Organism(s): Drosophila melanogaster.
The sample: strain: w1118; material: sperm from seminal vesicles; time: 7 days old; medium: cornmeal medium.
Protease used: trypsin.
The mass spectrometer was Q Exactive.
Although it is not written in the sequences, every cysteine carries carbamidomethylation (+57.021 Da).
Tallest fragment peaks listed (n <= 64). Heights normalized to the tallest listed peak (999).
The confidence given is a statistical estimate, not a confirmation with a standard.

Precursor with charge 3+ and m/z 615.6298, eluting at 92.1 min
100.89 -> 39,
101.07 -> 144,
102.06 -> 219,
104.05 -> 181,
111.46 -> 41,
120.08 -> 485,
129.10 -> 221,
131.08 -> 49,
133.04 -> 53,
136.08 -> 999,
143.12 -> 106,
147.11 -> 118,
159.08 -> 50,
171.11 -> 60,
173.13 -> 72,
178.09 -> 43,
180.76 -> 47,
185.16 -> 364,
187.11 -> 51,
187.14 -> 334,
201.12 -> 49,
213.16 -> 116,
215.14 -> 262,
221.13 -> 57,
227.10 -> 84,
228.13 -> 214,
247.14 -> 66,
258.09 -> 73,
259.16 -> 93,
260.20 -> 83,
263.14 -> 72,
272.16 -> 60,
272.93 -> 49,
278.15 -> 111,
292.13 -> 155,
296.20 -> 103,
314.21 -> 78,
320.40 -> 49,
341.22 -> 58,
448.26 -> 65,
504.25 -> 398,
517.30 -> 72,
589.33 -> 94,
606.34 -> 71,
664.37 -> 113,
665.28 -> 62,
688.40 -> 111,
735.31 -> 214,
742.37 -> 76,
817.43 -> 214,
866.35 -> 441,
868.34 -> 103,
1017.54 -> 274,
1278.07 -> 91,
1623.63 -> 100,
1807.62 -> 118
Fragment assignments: 147.11: y1 | 278.15: y2 | 504.25: y4 | 735.31: y6 | 866.35: y7 | 215.14: b2 | 314.21: b3 | 589.33: b5 | 688.40: b6 | 129.10: y1-H2O | 296.20: b3-H2O | 187.14: a2 | 185.16: int. LV-CO | 213.16: int. LV | 227.10: int. PE | 228.13: int. VQ | 247.14: int. FV | 258.09: int. CP | 263.14: int. VY | 292.13: int. YQ | 101.07: immonium Q | 102.06: immonium E | 104.05: immonium M | 120.08: immonium F | 133.04: immonium C(cam) | 136.08: immonium Y
Potential peptides:
  TLVQFVYQMACPEMK	very strong, 99%
Chemical formula: C82H129N19O23S3
Theoretical neutral mass: 1843.8671 Da
From protein: Cytosol aminopeptidase (S-Lap7, Q500X4)
Organism: Drosophila melanogaster